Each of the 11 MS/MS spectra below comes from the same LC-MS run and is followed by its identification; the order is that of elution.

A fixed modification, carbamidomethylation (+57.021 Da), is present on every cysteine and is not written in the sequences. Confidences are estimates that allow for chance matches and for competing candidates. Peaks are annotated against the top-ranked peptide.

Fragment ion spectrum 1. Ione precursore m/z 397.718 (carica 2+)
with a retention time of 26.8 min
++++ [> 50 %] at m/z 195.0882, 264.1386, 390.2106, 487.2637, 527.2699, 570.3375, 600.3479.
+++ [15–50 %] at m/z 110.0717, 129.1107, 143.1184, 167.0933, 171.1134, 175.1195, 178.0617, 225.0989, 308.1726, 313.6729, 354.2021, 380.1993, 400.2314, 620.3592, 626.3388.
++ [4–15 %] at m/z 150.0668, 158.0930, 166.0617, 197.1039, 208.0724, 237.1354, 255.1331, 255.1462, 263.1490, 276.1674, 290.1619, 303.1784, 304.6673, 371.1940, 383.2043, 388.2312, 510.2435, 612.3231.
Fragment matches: b2 = 195.0882 | y6 = 600.3479 | y5 = 487.2637 | H immonium = 110.0717 | y1 = 175.1195 | a2 = 167.0933 | y4 = 400.2314 | b3 = 308.1726 | y4-NH3 = 383.2043 | y3 = 303.1784 | y1-NH3 = 158.0930 | b3-H2O = 290.1619
Interpretation: GHLSPGAR
Probability: 0.99
Bonds covered: 5 of 7

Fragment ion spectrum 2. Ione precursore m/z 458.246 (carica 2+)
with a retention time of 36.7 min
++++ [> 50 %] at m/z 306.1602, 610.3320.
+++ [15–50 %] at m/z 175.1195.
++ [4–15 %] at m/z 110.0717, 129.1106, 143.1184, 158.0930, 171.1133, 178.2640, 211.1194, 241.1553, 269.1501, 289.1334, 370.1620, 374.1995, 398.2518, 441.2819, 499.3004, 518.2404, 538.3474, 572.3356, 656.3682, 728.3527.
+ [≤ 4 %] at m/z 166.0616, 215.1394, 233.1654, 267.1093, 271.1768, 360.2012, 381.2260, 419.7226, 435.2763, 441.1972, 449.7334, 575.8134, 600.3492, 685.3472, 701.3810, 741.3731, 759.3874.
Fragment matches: y2 = 306.1602 | b6 = 610.3320 | y1 = 175.1195 | a2 = 143.1184 | y6-NH3 = 728.3527 | y4 = 518.2404 | b4 = 398.2518 | b2 = 171.1133 | y1-NH3 = 158.0930 | y2-NH3 = 289.1334 | b7 = 741.3731 | prec-NH3++ = 449.7334 | b4-NH3 = 381.2260
Interpretation: GLARPDMR
Probability: 0.95
Bonds covered: 4 of 7

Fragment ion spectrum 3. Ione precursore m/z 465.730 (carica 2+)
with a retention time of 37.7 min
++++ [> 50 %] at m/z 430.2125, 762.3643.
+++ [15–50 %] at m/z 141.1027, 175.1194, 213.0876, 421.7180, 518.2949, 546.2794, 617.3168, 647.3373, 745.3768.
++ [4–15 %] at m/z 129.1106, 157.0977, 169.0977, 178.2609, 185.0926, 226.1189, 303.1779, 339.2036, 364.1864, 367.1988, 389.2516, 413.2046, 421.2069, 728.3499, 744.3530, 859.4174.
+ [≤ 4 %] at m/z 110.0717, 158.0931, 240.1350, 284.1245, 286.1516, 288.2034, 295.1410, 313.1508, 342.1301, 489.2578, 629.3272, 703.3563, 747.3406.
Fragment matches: y7++ = 430.2125 | y6 = 762.3643 | y5 = 647.3373 | a2 = 141.1027 | y4 = 518.2949 | y1 = 175.1194 | internal PD = 213.0876 | y7 = 859.4174 | y3 = 389.2516 | y7-H2O++ = 421.2069 | b2 = 169.0977 | y6-H2O = 744.3530 | internal PDE = 342.1301 | y5-H2O = 629.3272 | b3 = 284.1245 | y2 = 288.2034 | y1-NH3 = 158.0931
Interpretation: APDEETLR
Probability: 0.99
Bonds covered: 7 of 7
Another precursor seems to contribute: SPQAGWQR [z=2] - b2 = 185.0926 | y2 = 303.1779 | b3 = 313.1508 | y3 = 489.2578 | y4 = 546.2794 | y5 = 617.3168 | y6 = 745.3768

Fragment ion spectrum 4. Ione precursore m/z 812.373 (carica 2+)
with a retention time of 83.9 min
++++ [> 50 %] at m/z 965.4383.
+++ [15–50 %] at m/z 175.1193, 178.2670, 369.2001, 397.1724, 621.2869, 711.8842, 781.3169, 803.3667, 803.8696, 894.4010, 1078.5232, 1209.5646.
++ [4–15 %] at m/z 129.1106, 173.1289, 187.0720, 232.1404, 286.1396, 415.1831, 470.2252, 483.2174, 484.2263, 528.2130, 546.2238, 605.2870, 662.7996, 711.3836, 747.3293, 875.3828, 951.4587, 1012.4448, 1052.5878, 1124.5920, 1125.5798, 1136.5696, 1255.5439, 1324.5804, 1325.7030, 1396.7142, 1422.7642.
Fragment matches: y8 = 965.4383 | y3 = 369.2001 | y7 = 894.4010 | y6 = 781.3169 | y9 = 1078.5232 | b4-H2O = 397.1724 | prec-H2O++ isotope = 803.8696 | prec-H2O++ = 803.3667 | y1 = 175.1193 | y5 = 621.2869 | y10 = 1209.5646 | b5 = 546.2238 | y11 = 1324.5804 | b4 = 415.1831 | y10++ = 605.2870 | y2 = 232.1404 | y4 = 484.2263 | y11++ = 662.7996 | b5-H2O = 528.2130 | b2 = 187.0720 | b11 = 1255.5439 | internal GLD = 286.1396
Interpretation: EGLDMIALCHDHGR
Probability: 0.99
Bonds covered: 12 of 13

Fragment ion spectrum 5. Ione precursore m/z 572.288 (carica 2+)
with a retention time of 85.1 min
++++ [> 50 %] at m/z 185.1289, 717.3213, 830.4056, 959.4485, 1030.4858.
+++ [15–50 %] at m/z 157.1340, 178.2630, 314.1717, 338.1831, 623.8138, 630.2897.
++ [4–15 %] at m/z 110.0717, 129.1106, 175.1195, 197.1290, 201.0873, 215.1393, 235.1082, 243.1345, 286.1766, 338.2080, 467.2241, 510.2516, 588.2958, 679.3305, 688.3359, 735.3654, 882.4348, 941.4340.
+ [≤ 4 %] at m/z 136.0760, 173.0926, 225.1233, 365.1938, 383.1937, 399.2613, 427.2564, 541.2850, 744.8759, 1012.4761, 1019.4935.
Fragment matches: y7 = 959.4485 | y5 = 717.3213 | y8 = 1030.4858 | y6 = 830.4056 | b2 = 185.1289 | a2 = 157.1340 | b3 = 314.1717 | y4 = 630.2897 | y2 = 338.1831 | y1 = 175.1195 | y3 = 467.2241 | internal EL = 243.1345 | y7-H2O = 941.4340 | internal AE = 201.0873 | internal EL-CO = 215.1393 | a3 = 286.1766 | y8-H2O = 1012.4761 | internal EL-H2O = 225.1233 | Y immonium = 136.0760 | internal AE-CO = 173.0926 | a4 = 399.2613 | b4 = 427.2564
Interpretation: IAELSYEYR
Probability: 0.99
Bonds covered: 8 of 8

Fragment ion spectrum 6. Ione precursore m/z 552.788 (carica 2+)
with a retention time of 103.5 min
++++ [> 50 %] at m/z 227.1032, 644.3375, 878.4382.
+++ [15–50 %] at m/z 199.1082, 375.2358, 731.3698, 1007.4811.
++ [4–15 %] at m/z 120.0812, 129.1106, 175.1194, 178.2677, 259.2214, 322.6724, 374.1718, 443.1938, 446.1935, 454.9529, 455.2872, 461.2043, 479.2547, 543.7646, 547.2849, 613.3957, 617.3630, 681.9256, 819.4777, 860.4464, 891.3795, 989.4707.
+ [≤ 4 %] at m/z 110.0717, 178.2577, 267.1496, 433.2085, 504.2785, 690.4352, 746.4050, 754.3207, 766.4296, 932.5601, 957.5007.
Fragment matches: y3 = 375.2358 | y8++ = 479.2547 | y7 = 860.4464 | y1 = 175.1194 | F immonium = 120.0812 | y5 = 617.3630 | y6 = 746.4050 | y4 = 504.2785 | y8 = 957.5007
Interpretation: FPNELESLR
Probability: 0.90
Bonds covered: 7 of 8

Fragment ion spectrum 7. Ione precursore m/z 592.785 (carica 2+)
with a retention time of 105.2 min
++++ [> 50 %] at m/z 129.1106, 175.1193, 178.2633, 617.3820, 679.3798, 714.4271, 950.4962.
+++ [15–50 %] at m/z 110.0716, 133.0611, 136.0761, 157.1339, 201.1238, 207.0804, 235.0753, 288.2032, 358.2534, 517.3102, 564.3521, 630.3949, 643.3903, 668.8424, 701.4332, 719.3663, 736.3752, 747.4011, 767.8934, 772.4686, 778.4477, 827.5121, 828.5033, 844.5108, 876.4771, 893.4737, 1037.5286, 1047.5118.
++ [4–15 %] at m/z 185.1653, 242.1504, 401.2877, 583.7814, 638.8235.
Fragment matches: y8 = 950.4962 | y5 = 679.3798 | y1 = 175.1193 | y4 = 564.3521 | y6 = 778.4477 | Y immonium = 136.0761 | y9 = 1037.5286 | b2 = 235.0753 | y7 = 893.4737 | y2 = 288.2032 | a2 = 207.0804 | y3 = 401.2877 | prec-H2O++ = 583.7814
Interpretation: M[+15.9949]SGDVDYLLR
Probability: 0.99
Bonds covered: 9 of 9

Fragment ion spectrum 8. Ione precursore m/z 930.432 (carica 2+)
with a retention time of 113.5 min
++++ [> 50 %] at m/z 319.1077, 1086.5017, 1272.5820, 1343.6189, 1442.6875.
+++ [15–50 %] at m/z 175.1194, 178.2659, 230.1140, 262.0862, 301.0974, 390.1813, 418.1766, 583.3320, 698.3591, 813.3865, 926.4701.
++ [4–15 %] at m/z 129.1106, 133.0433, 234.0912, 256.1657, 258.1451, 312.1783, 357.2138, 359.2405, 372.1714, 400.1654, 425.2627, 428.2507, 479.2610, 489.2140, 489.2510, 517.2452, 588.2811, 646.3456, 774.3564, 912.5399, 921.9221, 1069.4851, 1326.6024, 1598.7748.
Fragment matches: y11 = 1343.6189 | y10 = 1272.5820 | y9 = 1086.5017 | b3 = 319.1077 | y12 = 1442.6875 | b4 = 418.1766 | a4 = 390.1813 | y5 = 583.3320 | b2 = 262.0862 | y8 = 926.4701 | y1 = 175.1194 | y6 = 698.3591 | y7 = 813.3865 | b3-H2O = 301.0974 | y2 = 312.1783 | b5 = 517.2452 | a2 = 234.0912 | b6 = 588.2811 | internal TGVV = 357.2138 | y14 = 1598.7748 | a1 = 133.0433 | internal TGV = 258.1451 | a5 = 489.2510 | internal GVV = 256.1657 | b4-H2O = 400.1654 | y3 = 425.2627 | b7 = 774.3564 | y11-NH3 = 1326.6024 | prec-NH3++ = 921.9221 | y9-NH3 = 1069.4851
Interpretation: CTGVVAWCLDDGTIHR
Probability: 0.99
Bonds covered: 13 of 15

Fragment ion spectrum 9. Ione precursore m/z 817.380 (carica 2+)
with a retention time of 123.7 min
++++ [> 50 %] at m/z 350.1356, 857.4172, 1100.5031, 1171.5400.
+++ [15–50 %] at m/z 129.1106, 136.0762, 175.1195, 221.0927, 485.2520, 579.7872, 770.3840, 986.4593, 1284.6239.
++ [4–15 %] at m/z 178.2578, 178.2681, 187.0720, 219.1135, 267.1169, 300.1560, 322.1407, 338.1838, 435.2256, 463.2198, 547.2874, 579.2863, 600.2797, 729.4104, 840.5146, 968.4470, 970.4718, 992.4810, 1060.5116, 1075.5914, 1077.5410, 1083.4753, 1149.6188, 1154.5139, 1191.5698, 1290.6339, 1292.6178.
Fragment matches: y10 = 1171.5400 | y9 = 1100.5031 | b3 = 350.1356 | y7 = 857.4172 | y8 = 986.4593 | b2 = 221.0927 | y3 = 485.2520 | Y immonium = 136.0762 | y6 = 770.3840 | y1 = 175.1195 | y11 = 1284.6239 | y4 = 600.2797 | internal GEI = 300.1560 | a4 = 435.2256 | y9-NH3 = 1083.4753 | y10-NH3 = 1154.5139 | y2 = 338.1838 | a3 = 322.1407 | internal GE = 187.0720 | b4 = 463.2198 | y8-H2O = 968.4470
Interpretation: YGEIANESGIDFYR
Probability: 0.99
Bonds covered: 11 of 13

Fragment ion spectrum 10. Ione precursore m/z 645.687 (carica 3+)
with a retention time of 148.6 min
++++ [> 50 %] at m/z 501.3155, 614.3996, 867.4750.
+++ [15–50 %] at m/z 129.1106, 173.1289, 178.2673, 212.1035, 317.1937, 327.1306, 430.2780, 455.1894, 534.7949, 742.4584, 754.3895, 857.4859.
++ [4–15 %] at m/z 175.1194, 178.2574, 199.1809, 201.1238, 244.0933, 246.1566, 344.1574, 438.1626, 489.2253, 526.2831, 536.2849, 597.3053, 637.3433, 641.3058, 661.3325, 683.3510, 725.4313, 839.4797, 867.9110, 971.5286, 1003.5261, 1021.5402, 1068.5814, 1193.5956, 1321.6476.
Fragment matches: b8 = 867.4750 | y5 = 501.3155 | y6 = 614.3996 | b7 = 754.3895 | y4 = 430.2780 | internal PND = 327.1306 | y10++ = 534.7949 | y8 = 857.4859 | y3 = 317.1937 | internal PNDQ = 455.1894 | y7 = 742.4584 | internal PN = 212.1035 | y9 = 971.5286 | y1 = 175.1194 | y8-H2O = 839.4797 | y10 = 1068.5814 | y7-NH3 = 725.4313 | b11 = 1193.5956 | b12++ = 661.3325 | y10-NH3++ = 526.2831 | b12 = 1321.6476 | b6 = 683.3510 | y2 = 246.1566 | internal DQ = 244.0933 | b11++ = 597.3053 | b5 = 536.2849
Interpretation: IGLDHFALPNDQLALAAR
Probability: 0.99
Bonds covered: 13 of 17

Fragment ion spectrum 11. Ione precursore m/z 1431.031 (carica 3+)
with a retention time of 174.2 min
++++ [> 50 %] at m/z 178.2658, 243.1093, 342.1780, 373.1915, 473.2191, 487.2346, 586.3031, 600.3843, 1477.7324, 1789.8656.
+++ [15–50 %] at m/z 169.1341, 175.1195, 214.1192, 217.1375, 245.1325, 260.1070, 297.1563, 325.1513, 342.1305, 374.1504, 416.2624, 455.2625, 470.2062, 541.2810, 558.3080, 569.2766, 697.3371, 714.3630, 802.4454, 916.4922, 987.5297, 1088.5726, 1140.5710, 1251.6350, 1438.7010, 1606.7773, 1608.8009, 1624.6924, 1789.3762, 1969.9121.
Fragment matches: y14 = 1477.7324 | b5 = 586.3031 | y6 = 600.3843 | y33++ isotope = 1789.8656 | internal QNV = 342.1780 | internal QN = 243.1093 | internal MQNV = 473.2191 | b4 = 487.2346 | b3 = 373.1915 | internal MQN = 374.1504 | b6-NH3 = 697.3371 | a2 = 217.1375 | y11 = 1088.5726 | internal MQ = 260.1070 | b5-NH3 = 569.2766 | a5 = 558.3080 | b6 = 714.3630 | y12 = 1251.6350 | y1 = 175.1195 | b2 = 245.1325 | y10 = 987.5297 | y8 = 802.4454 | y18 = 1969.9121 | y15 = 1606.7773 | y33++ = 1789.3762 | internal NV = 214.1192 | y4 = 416.2624 | internal PDE = 342.1305 | b4-NH3 = 470.2062 | y9 = 916.4922
Interpretation: IMQNVQPDEIYNLAAQSHVAVSFEEPEYTANSDALGALR
Probability: 0.90
Bonds covered: 16 of 38

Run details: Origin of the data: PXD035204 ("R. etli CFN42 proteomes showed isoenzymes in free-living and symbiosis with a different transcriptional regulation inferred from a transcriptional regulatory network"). The analysed material came from Rhizobium etli CFN 42. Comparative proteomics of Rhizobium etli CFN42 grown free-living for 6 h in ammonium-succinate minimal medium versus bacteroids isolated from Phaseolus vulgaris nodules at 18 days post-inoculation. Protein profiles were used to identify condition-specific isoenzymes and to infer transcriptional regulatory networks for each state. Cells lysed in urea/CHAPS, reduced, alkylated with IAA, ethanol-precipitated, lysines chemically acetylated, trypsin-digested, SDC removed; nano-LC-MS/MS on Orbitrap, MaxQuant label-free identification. Enzyme: trypsin. Which instrument and fragmentation? LTQ and HCD.